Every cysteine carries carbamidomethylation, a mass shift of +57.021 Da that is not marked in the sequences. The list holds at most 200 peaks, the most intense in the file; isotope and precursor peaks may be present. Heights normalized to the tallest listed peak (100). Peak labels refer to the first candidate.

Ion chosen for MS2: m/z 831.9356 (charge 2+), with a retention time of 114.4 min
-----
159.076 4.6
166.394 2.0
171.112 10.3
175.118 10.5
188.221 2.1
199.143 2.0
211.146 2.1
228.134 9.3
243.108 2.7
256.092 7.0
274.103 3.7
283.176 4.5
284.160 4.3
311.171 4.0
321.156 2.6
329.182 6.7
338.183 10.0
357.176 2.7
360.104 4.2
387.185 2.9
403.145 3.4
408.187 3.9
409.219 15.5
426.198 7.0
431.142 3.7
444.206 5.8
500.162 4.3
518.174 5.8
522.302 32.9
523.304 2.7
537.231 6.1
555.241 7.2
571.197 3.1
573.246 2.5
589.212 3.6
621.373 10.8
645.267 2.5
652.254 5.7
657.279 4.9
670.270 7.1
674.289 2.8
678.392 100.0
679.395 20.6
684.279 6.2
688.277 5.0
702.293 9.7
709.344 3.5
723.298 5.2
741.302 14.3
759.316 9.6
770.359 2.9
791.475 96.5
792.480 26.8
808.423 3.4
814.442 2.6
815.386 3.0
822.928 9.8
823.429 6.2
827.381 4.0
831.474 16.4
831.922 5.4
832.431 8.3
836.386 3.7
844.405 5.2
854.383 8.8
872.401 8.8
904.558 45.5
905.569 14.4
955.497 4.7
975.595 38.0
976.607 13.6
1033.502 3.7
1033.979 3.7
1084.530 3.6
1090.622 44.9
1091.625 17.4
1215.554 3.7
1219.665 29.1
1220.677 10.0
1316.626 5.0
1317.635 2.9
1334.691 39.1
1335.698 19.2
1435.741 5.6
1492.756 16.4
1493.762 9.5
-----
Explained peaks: 159.076: internal-GT; 171.112: b(2); 175.118: y(1); 228.134: b(3); 256.092: internal-GTD-H2O; 274.103: internal-GTD; 311.171: b(4)-H2O; 321.156: y(2)-NH3; 329.182: b(4); 338.183: y(2); 360.104: internal-DED; 387.185: internal-LGTD; 403.145: internal-GTDE; 409.219: y(3); 426.198: b(5)-H2O; 431.142: internal-DEDA; 444.206: b(5); 522.302: y(4); 523.304: y(4) isotope; 555.241: b(6)-H2O; 573.246: b(6); 621.373: y(5); 670.270: b(7)-H2O; 678.392: y(6); 679.395: y(6) isotope; 688.277: b(7); 741.302: b(8)-H2O; 759.316: b(8); 791.475: y(7); 792.480: y(7) isotope; 822.928: p-H2O^2; 823.429: p-H2O^2 isotope; 844.405: a(9); 854.383: b(9)-H2O; 872.401: b(9); 904.558: y(8); 905.569: y(8) isotope; 975.595: y(9); 1090.622: y(10); 1091.625: y(10) isotope; 1219.665: y(11); 1220.677: y(11) isotope; 1334.691: y(12); 1335.698: y(12) isotope; 1435.741: y(13); 1492.756: y(14); 1493.762: y(14) isotope
Possible identities: {"GLGTDEDAIIGVLAYR": "confident"}
From protein: Annexin (Anxa4, A0A8C2LTE8)
Protein's organism: Cricetulus griseus
Precursor neutral mass: 1661.857 Da
Order not shown by the fragments: G1-L2

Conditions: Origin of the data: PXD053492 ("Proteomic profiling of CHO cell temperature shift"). The sample derives from Cricetulus griseus. Conditions of this sample: strain: CHO-K1 (monoclonal antibody producing); material: cells; medium: SFM-II; treatment: 37 °C (no shift). The peptides come from proteins digested with trypsin. Note that the data were acquired on Orbitrap Eclipse with HCD fragmentation.